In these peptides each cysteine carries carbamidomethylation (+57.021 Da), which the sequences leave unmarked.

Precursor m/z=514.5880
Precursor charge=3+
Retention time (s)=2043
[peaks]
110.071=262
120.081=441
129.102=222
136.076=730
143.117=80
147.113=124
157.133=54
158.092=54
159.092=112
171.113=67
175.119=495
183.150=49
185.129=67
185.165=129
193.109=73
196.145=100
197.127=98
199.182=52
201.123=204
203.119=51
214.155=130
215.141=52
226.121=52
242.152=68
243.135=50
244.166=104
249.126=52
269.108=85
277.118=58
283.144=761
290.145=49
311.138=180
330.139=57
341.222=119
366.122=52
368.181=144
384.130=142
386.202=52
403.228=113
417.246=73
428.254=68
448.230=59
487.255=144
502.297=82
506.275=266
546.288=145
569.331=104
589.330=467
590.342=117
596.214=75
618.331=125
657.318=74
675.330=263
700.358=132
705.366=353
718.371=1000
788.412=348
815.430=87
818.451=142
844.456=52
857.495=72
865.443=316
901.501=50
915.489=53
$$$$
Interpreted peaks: y1+ +R = 175.119, y3+ +WS = 448.230, y5+ +GL = 618.331, y6+ +S = 705.366, y7+ +L = 818.451, b2+ +HM = 269.108, b3+ +D = 384.130, b5+ +PD = 596.214, y1-NH3+ = 158.092, b3-H2O+ = 366.122, immonium H = 110.071, immonium W = 159.092
Peptide call: HMDPDKLSGLWSR
Chance of being right: 0.99
Other possibilities: none found
Precursor error: -2.3 ppm
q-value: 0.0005
Protein match: Torsin-1A-interacting protein 1 (TOR1AIP1, F1N4E5)
Species: Bos taurus
Precursor neutral mass: 1540.742 Da
Order not shown by the fragments: H1-M2, P4-D5, G9-L10, W11-S12

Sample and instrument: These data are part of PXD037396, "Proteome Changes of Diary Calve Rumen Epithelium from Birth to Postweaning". Organism of origin: Bos taurus. Experimental condition: strain: Holstein; material: rumen epithelium. Digested with trypsin. Spectra from Q Exactive HF, fragmentation method HCD.